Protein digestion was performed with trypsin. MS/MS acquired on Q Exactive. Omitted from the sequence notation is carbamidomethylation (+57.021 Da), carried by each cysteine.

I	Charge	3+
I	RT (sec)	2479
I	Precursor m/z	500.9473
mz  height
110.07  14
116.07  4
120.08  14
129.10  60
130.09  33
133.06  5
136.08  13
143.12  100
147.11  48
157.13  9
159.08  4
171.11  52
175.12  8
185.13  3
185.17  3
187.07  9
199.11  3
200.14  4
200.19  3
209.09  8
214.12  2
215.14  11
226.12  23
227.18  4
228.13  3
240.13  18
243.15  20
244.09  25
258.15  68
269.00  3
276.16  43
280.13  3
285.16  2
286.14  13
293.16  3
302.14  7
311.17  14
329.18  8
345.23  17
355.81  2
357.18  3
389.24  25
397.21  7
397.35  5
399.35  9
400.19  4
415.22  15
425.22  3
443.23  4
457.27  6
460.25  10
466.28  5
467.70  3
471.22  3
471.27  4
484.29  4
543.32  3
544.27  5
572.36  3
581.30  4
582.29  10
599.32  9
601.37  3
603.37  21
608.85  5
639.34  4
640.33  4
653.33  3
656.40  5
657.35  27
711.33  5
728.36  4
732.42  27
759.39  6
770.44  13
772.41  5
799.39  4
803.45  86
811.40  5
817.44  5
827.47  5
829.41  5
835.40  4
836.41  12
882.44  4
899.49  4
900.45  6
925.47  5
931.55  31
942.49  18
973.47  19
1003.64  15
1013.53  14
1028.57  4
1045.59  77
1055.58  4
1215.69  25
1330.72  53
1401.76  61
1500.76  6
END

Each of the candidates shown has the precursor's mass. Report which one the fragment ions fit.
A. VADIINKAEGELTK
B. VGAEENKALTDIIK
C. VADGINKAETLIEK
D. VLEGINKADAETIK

(C)
Matches (b and y ions) = 6 for A, 7 for B, 14 for C and 2 for D.

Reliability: confident, 99%
Fragment assignments:
- y1, 147.11
- y2, 276.16
- y3, 389.24
- y5, 603.37
- y6, 732.42
- y7, 803.45
- y8, 931.55
- y8++, 466.28
- y9, 1045.59
- y11, 1215.69
- y12, 1330.72
- y13, 1401.76
- b2, 171.11
- b3, 286.14
- y1-H2O, 129.10
- y1-NH3, 130.09
- y8-H2O++, 457.27
- y9-NH3, 1028.57
- y12-NH3++, 657.35
- a2, 143.12
- a3, 258.15
- AD-CO internal, 159.08
- AD internal, 187.07
- KA internal, 200.14
- TL internal, 215.14
- LI internal, 227.18
- IN internal, 228.13
- NK internal, 243.15
- ADG internal, 244.09
- GIN internal, 285.16
- AET internal, 302.14
- KAE-H2O internal, 311.17
- KAE internal, 329.18
- ADGI internal, 357.18
- DGIN internal, 400.19
- AETL internal, 415.22
- NKAE internal, 443.23